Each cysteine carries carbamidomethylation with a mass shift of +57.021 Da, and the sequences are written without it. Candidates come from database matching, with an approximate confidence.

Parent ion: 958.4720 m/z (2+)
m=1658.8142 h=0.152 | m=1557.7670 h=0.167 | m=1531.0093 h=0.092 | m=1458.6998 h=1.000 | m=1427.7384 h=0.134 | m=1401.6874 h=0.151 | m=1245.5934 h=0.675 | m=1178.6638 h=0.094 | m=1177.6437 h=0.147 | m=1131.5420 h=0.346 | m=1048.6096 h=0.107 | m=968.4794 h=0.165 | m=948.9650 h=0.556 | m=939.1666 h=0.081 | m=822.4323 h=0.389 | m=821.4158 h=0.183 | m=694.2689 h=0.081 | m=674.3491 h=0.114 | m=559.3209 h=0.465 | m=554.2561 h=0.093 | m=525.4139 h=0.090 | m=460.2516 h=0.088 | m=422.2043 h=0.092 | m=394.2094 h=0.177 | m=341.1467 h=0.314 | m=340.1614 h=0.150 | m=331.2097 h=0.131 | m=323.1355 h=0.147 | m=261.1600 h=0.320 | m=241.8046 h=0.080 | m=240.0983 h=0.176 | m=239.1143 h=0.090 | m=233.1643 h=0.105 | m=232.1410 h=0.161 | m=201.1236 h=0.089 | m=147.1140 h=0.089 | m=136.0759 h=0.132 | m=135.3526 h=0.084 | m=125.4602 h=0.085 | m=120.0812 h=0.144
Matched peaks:
232.1410 y2 +GR
331.2097 y3 +V
460.2516 y4 +E
559.3209 y5 +V
674.3491 y6 +D
821.4158 y7 +F
968.4794 y8 +F
1131.5420 y9 +Y
1245.5934 y10 +N
1401.6874 y12 +GV
1458.6998 y13 +G
1557.7670 y14 +V
1658.8142 y15 +T
239.1143 b2-H2O
240.0983 b2-NH3
340.1614 b3-H2O
341.1467 b3-NH3
554.2561 b6-NH3
948.9650 prec-H2O++
201.1236 int(TV)
120.0812 imm F
136.0759 imm Y
Peptide call: QQTVGGVNYFFDVEVGR selected as M+1, probability 0.90
Modifications: none
Chemical formula: C86H127N23O27
Calculated monoisotopic mass: 1913.9272 Da
Protein match: Cystatin-SN (CST1, P01037)
Position in protein: 75-91
Measured neutral mass: 1914.929 Da (M+1 peak)
Residues whose order the peaks leave open: G6-V7, G16-R17

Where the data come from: The sample originates from Homo sapiens. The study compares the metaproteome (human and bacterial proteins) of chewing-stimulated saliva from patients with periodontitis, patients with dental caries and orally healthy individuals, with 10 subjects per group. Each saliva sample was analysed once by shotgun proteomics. Experimental condition: material: stimulated saliva; extract: LysC and trypsin digest; method: nano-LC C18 reversed phase, Q Exactive HF, top12 DDA HCD. Peptides were generated by digestion with trypsin. How were the ions fragmented? By HCD.